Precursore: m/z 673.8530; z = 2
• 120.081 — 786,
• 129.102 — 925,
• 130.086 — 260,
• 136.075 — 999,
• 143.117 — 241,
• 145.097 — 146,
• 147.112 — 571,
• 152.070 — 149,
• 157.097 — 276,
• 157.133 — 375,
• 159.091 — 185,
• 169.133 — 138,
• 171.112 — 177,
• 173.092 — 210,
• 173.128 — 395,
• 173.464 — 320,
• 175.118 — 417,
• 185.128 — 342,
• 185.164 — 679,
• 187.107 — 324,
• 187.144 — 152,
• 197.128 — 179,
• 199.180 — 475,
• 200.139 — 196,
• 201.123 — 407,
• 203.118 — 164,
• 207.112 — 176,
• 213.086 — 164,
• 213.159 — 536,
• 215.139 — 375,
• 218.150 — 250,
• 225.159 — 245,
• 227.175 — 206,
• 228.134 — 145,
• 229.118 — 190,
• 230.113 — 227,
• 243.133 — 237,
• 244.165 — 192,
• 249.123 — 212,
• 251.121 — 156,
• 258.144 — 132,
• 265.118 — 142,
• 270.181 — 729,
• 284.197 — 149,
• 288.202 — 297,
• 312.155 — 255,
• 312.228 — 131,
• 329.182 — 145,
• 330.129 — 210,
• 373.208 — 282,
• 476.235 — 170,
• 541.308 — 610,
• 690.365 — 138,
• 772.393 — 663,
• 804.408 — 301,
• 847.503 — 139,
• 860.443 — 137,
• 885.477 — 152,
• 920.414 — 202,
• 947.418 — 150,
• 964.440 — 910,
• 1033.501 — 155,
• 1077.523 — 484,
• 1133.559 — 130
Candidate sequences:
1. GVLIC[Carbamidomethyl]NTLEEAK (confidence 0.99)
Calculated monoisotopic mass: 1345.6912 Da; Mass error: +0.2 ppm; Intensity explained: 31%; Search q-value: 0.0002; Precursor neutral mass: 1345.691 Da; Stretches of unproven order: G1-V2, T7-L8
Ions assigned:
• 120.081 — 786 none,
• 129.102 — 925 a(2),
• 130.086 — 260 y(1)-NH3,
• 136.075 — 999 none,
• 143.117 — 241 none,
• 145.097 — 146 none,
• 147.112 — 571 y(1),
• 152.070 — 149 none,
• 157.097 — 276 b(2),
• 157.133 — 375 none,
• 159.091 — 185 none,
• 169.133 — 138 none,
• 171.112 — 177 none,
• 173.092 — 210 none,
• 173.128 — 395 none,
• 173.464 — 320 none,
• 175.118 — 417 none,
• 185.128 — 342 none,
• 185.164 — 679 none,
• 187.107 — 324 none,
• 187.144 — 152 none,
• 197.128 — 179 none,
• 199.180 — 475 none,
• 200.139 — 196 y(2)-H2O,
• 201.123 — 407 y(2)-NH3,
• 203.118 — 164 none,
• 207.112 — 176 none,
• 213.086 — 164 none,
• 213.159 — 536 none,
• 215.139 — 375 none,
• 218.150 — 250 y(2),
• 225.159 — 245 none,
• 227.175 — 206 none,
• 228.134 — 145 none,
• 229.118 — 190 none,
• 230.113 — 227 none,
• 243.133 — 237 none,
• 244.165 — 192 none,
• 249.123 — 212 none,
• 251.121 — 156 none,
• 258.144 — 132 none,
• 265.118 — 142 none,
• 270.181 — 729 b(3),
• 284.197 — 149 none,
• 288.202 — 297 none,
• 312.155 — 255 none,
• 312.228 — 131 none,
• 329.182 — 145 y(3)-H2O,
• 330.129 — 210 EEA internal,
• 373.208 — 282 none,
• 476.235 — 170 y(4),
• 541.308 — 610 none,
• 690.365 — 138 y(6),
• 772.393 — 663 none,
• 804.408 — 301 y(7),
• 847.503 — 139 none,
• 860.443 — 137 none,
• 885.477 — 152 none,
• 920.414 — 202 none,
• 947.418 — 150 y(8)-NH3,
• 964.440 — 910 y(8),
• 1033.501 — 155 none,
• 1077.523 — 484 y(9),
• 1133.559 — 130 none

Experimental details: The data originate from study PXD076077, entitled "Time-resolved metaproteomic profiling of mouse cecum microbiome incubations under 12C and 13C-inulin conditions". The protease used was trypsin. Spectra were acquired by HCD fragmentation; the instrument was Orbitrap Fusion.